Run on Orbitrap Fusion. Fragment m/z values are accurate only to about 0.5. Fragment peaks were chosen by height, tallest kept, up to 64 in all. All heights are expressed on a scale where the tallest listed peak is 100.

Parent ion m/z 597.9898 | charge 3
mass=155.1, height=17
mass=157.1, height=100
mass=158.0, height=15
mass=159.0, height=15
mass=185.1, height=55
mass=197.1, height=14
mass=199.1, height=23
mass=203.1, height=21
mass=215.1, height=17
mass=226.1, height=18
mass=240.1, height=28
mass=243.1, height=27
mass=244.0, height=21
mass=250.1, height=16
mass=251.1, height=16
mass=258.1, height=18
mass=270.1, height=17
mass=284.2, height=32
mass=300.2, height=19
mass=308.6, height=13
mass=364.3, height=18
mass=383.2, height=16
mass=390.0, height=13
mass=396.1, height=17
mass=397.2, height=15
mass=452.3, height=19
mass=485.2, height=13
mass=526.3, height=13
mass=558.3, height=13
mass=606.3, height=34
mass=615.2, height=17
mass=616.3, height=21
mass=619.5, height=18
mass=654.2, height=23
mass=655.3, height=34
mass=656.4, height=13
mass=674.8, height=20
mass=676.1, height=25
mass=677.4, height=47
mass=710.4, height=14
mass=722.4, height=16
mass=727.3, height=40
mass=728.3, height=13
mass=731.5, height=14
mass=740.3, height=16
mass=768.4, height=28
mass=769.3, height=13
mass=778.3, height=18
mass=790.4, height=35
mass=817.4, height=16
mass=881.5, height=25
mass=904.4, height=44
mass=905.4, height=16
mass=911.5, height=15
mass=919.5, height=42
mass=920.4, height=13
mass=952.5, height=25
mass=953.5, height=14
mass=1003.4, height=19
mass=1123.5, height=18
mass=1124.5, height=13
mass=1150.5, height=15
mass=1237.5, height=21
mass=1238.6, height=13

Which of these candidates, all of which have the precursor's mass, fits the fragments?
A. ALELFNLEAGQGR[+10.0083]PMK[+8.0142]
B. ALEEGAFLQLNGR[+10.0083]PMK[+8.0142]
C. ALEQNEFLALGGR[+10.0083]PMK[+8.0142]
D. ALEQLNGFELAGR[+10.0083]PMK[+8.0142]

The answer is D, ALEQLNGFELAGR[+10.0083]PMK[+8.0142]. How many b and y ions does each candidate match? 6 for A, 5 for B, 6 for C and 13 for D.

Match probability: 99%
Matched peaks:
- y1, 155.1
- a2, 157.1
- b2, 185.1
- y3, 383.2
- b10^2+, 558.3
- y5, 606.3
- y11^2+, 619.5
- y12^2+, 676.1
- y6, 677.4
- y13^2+, 740.3
- y7, 790.4
- y8, 919.5
- y8 13C, 920.4
- y10, 1123.5
- y10 13C, 1124.5
- y11, 1237.5
- y11 13C, 1238.6